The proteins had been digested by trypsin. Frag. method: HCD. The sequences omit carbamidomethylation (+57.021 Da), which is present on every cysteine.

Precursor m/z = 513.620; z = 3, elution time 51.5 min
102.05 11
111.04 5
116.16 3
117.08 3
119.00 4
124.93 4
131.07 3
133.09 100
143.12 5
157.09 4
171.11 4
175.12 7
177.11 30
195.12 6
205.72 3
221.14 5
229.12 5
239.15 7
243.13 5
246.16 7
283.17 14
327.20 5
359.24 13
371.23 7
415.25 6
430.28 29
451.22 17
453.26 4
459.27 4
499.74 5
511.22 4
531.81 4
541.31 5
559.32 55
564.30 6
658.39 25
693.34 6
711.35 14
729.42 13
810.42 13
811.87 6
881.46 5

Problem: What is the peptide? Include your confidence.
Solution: EPLELEVAVEALAR - almost certain

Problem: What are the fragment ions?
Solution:
mz,ion
175.12,y1
246.16,y2
359.24,y3
430.28,y4
559.32,y5
658.39,y6
729.42,y7
711.35,b6
810.42,b7
881.46,b8
541.31,y5-H2O
451.22,b4-H2O
564.30,b5-H2O
693.34,b6-H2O
102.05,a1
143.12,internal-VA-CO
171.11,internal-VA
229.12,internal-EV
243.13,internal-LE

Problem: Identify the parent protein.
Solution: Breast cancer anti-estrogen resistance protein 1 (BCAR1, P56945), residues 452 to 465.